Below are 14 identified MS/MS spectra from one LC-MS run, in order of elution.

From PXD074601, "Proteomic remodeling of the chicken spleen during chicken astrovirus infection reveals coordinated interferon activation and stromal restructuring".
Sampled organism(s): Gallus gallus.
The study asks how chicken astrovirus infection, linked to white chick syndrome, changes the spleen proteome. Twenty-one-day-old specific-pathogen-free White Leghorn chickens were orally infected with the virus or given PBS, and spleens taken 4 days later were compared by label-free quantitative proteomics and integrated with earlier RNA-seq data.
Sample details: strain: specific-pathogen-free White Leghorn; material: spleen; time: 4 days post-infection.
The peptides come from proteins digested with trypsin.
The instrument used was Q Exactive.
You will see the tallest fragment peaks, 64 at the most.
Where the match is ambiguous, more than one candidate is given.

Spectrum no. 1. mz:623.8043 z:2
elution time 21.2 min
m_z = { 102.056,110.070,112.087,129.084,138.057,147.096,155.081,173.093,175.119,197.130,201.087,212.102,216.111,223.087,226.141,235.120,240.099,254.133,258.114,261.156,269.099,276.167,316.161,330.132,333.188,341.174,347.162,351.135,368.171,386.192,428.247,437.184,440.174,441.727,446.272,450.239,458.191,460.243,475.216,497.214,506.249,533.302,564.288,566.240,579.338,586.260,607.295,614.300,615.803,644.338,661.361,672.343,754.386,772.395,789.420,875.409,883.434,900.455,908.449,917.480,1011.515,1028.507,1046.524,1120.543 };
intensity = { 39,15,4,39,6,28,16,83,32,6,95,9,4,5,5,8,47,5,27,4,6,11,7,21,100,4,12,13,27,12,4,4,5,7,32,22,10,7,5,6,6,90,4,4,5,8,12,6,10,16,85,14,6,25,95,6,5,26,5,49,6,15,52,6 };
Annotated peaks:
- y1 +R, 175.119
- y2 +T, 276.167
- y3 +G, 333.188
- y4 +I, 446.272
- y5 +S, 533.302
- y6 +Q, 661.361
- y7 +Q, 789.420
- y8 +Q, 917.480
- y9 +E, 1046.524
- b2 +AE, 201.087
- b3 +E, 330.132
- b4 +Q, 458.191
- y3-NH3, 316.161
- y6-NH3, 644.338
- y7-NH3, 772.395
- y8-NH3, 900.455
- y8-H2O++, 450.239
- y9-H2O, 1028.507
- b4-H2O, 440.174
- a2, 173.093
- imm E, 102.056
- imm R-NH3, 112.087
Matches:
  AEEQQQSIGTR | 99%
Cleavages seen: 9 of 10
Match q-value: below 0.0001

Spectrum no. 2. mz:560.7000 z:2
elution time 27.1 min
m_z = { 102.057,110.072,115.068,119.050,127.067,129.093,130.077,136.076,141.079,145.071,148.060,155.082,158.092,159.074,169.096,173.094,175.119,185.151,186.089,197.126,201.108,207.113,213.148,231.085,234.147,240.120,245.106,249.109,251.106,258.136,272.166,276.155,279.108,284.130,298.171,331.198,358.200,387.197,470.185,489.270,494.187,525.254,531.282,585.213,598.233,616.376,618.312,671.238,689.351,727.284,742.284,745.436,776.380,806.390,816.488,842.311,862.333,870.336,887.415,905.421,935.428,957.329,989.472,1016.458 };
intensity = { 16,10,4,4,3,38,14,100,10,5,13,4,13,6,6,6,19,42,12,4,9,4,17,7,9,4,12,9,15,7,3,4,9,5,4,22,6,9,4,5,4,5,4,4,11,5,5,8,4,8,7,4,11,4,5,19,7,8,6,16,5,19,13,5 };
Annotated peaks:
- y2 +SK, 234.147
- y5 +SQC[Methylthio], 598.233
- y6 +E, 727.284
- y7 +D, 842.311
- y8 +D, 957.329
- y4-NH3, 494.187
- a2, 251.106
- imm E, 102.057
- imm Y, 136.076
Matches:
  YDDESQC[Methylthio]SK | 99%
Cleavages seen: 5 of 8
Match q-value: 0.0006

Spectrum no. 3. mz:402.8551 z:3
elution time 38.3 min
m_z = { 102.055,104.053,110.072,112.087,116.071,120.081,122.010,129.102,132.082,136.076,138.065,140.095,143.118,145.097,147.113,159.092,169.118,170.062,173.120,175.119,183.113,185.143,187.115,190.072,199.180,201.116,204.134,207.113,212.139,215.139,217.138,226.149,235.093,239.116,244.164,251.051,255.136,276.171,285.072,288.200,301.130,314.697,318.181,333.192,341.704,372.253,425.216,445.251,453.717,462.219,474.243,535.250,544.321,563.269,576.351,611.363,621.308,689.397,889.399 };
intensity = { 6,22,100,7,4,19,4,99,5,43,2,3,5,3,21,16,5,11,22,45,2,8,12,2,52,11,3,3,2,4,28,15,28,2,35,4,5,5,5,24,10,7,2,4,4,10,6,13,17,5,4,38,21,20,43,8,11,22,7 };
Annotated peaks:
- y1 +R, 175.119
- y5++, 314.697
- y7++ +C[Methylthio]E, 453.717
- y8++ +Y, 535.250
- b2 +HY, 301.130
- y5-NH3, 611.363
- y7-NH3, 889.399
- imm E, 102.055
- imm H, 110.072
- imm R-NH3, 112.087
- imm Y, 136.076
Matches:
  HYC[Methylthio]ESLRPR | 90%
Cleavages seen: 4 of 8
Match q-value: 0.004

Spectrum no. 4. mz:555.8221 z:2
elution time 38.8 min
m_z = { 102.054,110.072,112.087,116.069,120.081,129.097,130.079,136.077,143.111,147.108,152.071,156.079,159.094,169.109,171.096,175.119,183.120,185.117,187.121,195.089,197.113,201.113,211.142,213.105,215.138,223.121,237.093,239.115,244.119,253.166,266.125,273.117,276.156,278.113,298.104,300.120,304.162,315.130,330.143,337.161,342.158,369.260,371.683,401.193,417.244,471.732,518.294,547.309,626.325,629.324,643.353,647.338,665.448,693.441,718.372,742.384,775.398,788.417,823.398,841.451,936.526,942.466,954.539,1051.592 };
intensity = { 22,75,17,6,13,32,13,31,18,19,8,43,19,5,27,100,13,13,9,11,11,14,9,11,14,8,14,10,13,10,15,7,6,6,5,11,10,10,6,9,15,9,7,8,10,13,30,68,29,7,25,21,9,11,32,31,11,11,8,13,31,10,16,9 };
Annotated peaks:
- y1 +R, 175.119
- y8, 742.384
- y9 +V, 841.451
- y10 +L, 954.539
- b3 +RLV, 369.260
- b7, 693.441
- b10 +AGD, 936.526
- y2-NH3, 273.117
- y3-NH3, 330.143
- b2-NH3, 253.166
- a7, 665.448
- precursor-NH3++, 547.309
- imm R-NH3, 112.087
Matches:
  RLVPAGVAGDR | 99%
Cleavages seen: 5 of 10
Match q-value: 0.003

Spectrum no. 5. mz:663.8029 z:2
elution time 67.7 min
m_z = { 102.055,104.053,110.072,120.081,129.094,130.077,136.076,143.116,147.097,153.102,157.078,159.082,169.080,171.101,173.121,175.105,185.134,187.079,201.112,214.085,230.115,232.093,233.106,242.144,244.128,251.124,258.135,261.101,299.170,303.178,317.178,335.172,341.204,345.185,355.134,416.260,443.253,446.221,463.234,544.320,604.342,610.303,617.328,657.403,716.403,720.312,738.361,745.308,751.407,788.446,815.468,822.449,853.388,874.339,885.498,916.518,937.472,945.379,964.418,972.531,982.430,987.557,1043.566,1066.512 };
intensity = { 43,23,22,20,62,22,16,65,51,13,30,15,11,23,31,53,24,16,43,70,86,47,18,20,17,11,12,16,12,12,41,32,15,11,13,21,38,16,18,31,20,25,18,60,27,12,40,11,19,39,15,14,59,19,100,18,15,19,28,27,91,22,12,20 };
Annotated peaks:
- y6, 604.342
- y7 +F, 751.407
- y8 +A, 822.449
- y9 +D, 937.472
- y10 +E, 1066.512
- imm E, 102.055
- imm M, 104.053
- imm F, 120.081
Matches:
  MEEDAFSATAVR | 90%
Cleavages seen: 5 of 11
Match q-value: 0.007

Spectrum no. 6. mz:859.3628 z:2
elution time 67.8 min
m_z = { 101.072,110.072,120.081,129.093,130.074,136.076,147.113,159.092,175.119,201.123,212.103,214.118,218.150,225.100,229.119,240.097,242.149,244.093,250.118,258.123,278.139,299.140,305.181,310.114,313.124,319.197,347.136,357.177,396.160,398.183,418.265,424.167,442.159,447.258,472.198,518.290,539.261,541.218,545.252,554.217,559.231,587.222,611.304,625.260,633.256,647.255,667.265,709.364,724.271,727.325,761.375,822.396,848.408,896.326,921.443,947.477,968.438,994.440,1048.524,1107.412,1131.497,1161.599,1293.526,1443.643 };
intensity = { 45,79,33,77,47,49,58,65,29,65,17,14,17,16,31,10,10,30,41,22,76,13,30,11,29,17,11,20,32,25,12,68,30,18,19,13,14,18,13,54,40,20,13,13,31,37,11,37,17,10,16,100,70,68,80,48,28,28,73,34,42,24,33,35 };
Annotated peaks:
- y1 +K, 147.113
- y4 +WFM, 611.304
- y6 +PN, 822.396
- y8 +GD, 994.440
- y9 +H, 1131.497
- b5, 587.222
- b6 +H, 724.271
- b8 +GD, 896.326
- b10 +PN, 1107.412
- b10++, 554.217
- b11 +W, 1293.526
- b11++, 647.255
- internal DGH, 310.114
- internal PNW, 398.183
- internal PNWF, 545.252
- imm H, 110.072
- imm F, 120.081
- imm Y, 136.076
- imm W, 159.092
Matches:
  NDGHYHGDPNWFMK | 90%
Cleavages seen: 6 of 13
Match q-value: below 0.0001

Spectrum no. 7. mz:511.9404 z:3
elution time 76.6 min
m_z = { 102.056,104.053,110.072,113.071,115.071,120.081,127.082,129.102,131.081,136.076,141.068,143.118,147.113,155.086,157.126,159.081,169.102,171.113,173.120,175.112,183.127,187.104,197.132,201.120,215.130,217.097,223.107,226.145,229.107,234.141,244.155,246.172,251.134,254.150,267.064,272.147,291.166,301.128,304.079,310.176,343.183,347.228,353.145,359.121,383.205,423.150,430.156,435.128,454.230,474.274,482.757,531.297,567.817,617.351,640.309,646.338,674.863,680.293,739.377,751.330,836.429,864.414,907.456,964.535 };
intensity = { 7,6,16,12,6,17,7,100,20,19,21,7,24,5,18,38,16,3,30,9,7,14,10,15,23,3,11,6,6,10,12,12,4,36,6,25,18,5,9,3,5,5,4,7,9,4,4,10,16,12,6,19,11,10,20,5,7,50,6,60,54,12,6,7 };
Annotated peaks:
- y1 +K, 147.113
- y2 +S, 234.141
- y3 +G, 291.166
- y4 +Y, 454.230
- y5 +W, 640.309
- y6 +V, 739.377
- y7 +P, 836.429
- y8 +K, 964.535
- y10++ +GL, 567.817
- y11++ +V, 617.351
- y12++ +D, 674.863
- y1-H2O, 129.102
- internal PVW, 383.205
- imm Y, 136.076
Matches:
  NADVGLKPVWYGSK | 99%
Cleavages seen: 11 of 13
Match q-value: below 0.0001

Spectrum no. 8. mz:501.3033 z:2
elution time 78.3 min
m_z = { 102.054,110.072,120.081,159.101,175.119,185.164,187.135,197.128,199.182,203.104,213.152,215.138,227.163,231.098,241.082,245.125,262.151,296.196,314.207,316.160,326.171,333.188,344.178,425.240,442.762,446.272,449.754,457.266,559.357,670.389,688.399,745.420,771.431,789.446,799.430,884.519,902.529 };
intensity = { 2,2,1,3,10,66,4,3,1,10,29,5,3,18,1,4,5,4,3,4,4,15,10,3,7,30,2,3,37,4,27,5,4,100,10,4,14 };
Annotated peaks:
- y1 +R, 175.119
- y2 +S, 262.151
- y3 +A, 333.188
- y4 +L, 446.272
- y5 +I, 559.357
- y6 +E, 688.399
- y7 +T, 789.446
- y8 +L, 902.529
- b3 +VLT, 314.207
- y2-NH3, 245.125
- y3-NH3, 316.160
- y6-H2O, 670.389
- y7-H2O, 771.431
- y8-H2O, 884.519
- y8-H2O++, 442.762
- b3-H2O, 296.196
- b4-H2O, 425.240
- a2, 185.164
- internal LT-H2O, 197.128
- internal TE-CO, 203.104
- internal LT, 215.138
- internal TE, 231.098
- internal LTEI, 457.266
- imm E, 102.054
Matches:
  VLTEILASR | 99%
Cleavages seen: 8 of 8
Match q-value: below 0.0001

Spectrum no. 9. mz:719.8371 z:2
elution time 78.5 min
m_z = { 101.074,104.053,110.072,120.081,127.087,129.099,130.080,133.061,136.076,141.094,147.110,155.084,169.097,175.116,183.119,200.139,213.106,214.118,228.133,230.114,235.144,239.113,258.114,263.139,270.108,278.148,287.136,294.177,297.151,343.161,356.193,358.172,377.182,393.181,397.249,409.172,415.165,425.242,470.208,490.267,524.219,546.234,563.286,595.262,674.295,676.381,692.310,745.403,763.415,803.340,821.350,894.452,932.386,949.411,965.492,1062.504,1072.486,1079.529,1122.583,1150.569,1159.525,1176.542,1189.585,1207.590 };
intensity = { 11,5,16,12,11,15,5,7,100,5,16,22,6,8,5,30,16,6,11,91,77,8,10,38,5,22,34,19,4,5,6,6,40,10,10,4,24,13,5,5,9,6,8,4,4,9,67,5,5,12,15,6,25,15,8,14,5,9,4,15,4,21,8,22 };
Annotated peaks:
- y1 +K, 147.110
- y2 +M, 278.148
- y3 +D, 393.181
- y4 +M, 524.219
- y5 +A, 595.262
- y6 +P, 692.310
- y7 +E, 821.350
- y8 +Q, 949.411
- y9 +I, 1062.504
- y10 +N, 1176.542
- b2 +YV, 263.139
- b3 +N, 377.182
- b4 +I, 490.267
- y6-H2O, 674.295
- y7-H2O, 803.340
- y8-NH3, 932.386
- y10-NH3, 1159.525
- a2, 235.144
- internal PA, 169.097
- internal NI-CO, 200.139
- internal VN, 214.118
- internal NI, 228.133
- internal NIQ, 356.193
- internal PAMD, 415.165
- imm M, 104.053
- imm Y, 136.076
Matches:
  YVNIQEPAMDMK | 99%
Cleavages seen: 10 of 11
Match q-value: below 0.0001

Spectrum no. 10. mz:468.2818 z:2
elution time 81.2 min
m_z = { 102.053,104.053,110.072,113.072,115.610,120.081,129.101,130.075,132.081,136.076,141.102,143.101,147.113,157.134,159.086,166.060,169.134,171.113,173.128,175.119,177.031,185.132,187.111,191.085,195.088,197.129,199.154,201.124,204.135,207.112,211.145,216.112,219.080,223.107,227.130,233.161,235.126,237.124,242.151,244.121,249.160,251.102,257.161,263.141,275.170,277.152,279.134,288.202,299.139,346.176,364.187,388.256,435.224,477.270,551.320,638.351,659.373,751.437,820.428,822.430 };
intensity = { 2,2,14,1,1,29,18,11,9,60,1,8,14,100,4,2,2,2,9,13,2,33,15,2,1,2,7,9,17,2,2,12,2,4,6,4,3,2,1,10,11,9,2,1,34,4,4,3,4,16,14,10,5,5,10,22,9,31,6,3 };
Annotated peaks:
- y1 +K, 147.113
- y2 +G, 204.135
- y3 +A, 275.170
- y4 +I, 388.256
- y5 +Y, 551.320
- y6 +S, 638.351
- y7 +L, 751.437
- y1-H2O, 129.101
- y2-NH3, 187.111
- y3-H2O, 257.161
- a2, 157.134
- internal LS-CO, 173.128
- internal LS, 201.124
- internal SY-CO, 223.107
- internal IAG, 242.151
- internal SY, 251.102
- internal LSY-H2O, 346.176
- internal LSY, 364.187
- internal SYIA, 435.224
- internal ILSY, 477.270
- imm Y, 136.076
Matches:
  AILSYIAGK | 99%
Cleavages seen: 7 of 8
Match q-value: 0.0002

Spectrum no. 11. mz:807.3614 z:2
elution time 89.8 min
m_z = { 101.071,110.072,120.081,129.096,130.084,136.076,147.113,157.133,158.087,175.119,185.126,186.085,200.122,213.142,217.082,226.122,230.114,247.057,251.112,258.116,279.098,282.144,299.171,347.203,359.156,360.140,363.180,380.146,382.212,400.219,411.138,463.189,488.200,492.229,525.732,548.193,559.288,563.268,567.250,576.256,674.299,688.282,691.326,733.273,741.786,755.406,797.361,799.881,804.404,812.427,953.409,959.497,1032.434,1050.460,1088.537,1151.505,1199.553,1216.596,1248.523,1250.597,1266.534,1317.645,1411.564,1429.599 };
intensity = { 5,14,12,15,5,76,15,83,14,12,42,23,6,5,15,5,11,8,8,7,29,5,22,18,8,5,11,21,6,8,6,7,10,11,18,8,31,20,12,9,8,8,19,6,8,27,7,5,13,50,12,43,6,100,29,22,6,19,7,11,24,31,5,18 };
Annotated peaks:
- y1 +K, 147.113
- y4 +ESE, 492.229
- y5 +A, 563.268
- y6 +Q, 691.326
- y7 +I, 804.404
- y8 +C[Methylthio], 953.409
- y9 +P, 1050.460
- y9++, 525.732
- y10 +T, 1151.505
- y10++, 576.256
- y11 +D, 1266.534
- y12 +Y, 1429.599
- b2 +AI, 185.126
- y1-NH3, 130.084
- y6-NH3, 674.299
- y10-H2O++, 567.250
- y11-H2O, 1248.523
- a2, 157.133
- internal DT, 217.082
- internal PC[Methylthio], 247.057
- internal YD, 279.098
- internal PC[Methylthio]I, 360.140
- internal YDT, 380.146
- internal PC[Methylthio]IQ, 488.200
- internal PC[Methylthio]IQAE, 688.282
- imm Q, 101.071
- imm Y, 136.076
Matches:
  AIYDTPC[Methylthio]IQAESEK | 99%
Cleavages seen: 10 of 13
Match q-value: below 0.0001

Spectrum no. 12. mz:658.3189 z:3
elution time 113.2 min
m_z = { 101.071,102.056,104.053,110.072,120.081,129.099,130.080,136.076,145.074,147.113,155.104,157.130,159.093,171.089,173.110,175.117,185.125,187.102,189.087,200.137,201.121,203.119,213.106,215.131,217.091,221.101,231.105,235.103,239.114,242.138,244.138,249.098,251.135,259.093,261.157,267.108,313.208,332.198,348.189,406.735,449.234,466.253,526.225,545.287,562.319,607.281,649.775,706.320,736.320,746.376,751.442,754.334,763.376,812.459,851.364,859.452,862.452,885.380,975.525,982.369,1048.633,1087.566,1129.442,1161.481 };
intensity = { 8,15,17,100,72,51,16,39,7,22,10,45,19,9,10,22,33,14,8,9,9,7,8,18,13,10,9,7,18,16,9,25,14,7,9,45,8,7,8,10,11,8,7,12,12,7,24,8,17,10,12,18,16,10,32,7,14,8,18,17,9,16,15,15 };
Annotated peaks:
- y1 +K, 147.113
- y2 +N, 261.157
- y3 +S, 348.189
- y4 +T, 449.234
- y5 +I, 562.319
- y7 +HL, 812.459
- y7++, 406.735
- b2 +HE, 267.108
- b5 +TAS, 526.225
- b7 +VE, 754.334
- b8 +M, 885.380
- b10 +FE, 1161.481
- b11++ +H, 649.775
- b12++ +L, 706.320
- y5-NH3, 545.287
- b2-H2O, 249.098
- b6-H2O, 607.281
- b7-H2O, 736.320
- a2, 239.114
- internal TS, 189.087
- imm E, 102.056
- imm M, 104.053
- imm H, 110.072
- imm F, 120.081
Matches:
  HETASVEMFEHLITSNK | 99%
Cleavages seen: 11 of 16
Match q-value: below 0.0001

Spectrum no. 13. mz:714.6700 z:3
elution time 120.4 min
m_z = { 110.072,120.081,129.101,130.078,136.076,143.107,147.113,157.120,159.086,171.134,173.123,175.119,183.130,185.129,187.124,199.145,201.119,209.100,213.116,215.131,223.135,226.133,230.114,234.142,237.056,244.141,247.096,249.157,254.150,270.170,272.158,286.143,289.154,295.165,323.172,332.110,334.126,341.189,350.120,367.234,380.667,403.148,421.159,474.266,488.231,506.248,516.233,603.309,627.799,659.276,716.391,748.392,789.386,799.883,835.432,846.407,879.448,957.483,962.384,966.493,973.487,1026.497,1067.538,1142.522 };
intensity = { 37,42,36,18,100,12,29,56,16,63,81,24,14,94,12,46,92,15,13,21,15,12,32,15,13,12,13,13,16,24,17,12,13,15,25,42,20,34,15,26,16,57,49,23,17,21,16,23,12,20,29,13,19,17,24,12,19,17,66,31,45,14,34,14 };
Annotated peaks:
- y1 +K, 147.113
- y5, 474.266
- y6 +E, 603.309
- y7 +L, 716.391
- y8 +Y, 879.448
- y9 +S, 966.493
- y10 +T, 1067.538
- b2 +HA, 209.100
- b6, 659.276
- b7++ +T, 380.667
- b9 +SD, 962.384
- y1-H2O, 129.101
- y3-NH3, 272.158
- imm H, 110.072
- imm Y, 136.076
Matches:
  HAEGTYTSDITSYLEGQAAK | 99%
Cleavages seen: 11 of 19
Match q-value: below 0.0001

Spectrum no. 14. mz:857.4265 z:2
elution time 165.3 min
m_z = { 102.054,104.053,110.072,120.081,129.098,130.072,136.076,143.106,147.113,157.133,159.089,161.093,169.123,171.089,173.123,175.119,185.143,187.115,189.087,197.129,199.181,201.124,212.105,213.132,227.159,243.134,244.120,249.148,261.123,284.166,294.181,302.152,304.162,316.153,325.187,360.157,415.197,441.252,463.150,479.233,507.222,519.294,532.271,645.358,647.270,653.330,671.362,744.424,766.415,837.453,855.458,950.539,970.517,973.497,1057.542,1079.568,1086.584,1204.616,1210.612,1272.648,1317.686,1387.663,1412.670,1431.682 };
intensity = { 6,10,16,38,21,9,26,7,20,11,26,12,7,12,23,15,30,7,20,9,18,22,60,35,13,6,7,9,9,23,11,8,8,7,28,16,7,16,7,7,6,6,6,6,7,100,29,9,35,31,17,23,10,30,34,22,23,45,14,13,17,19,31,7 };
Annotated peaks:
- y1 +K, 147.113
- y2 +F, 294.181
- y3 +F, 441.252
- y5 +PD, 653.330
- y6 +L, 766.415
- y7 +A, 837.453
- y8 +L, 950.539
- y9 +E, 1079.568
- y10 +M, 1210.612
- y12 +SD, 1412.670
- b2 +TS, 189.087
- a2, 161.093
- internal ISD, 316.153
- internal PDF, 360.157
- internal SDME, 463.150
- internal PDFF, 507.222
- imm E, 102.054
- imm M, 104.053
- imm F, 120.081
Matches:
  TSISDMELALPDFFK | 99%
Cleavages seen: 11 of 14
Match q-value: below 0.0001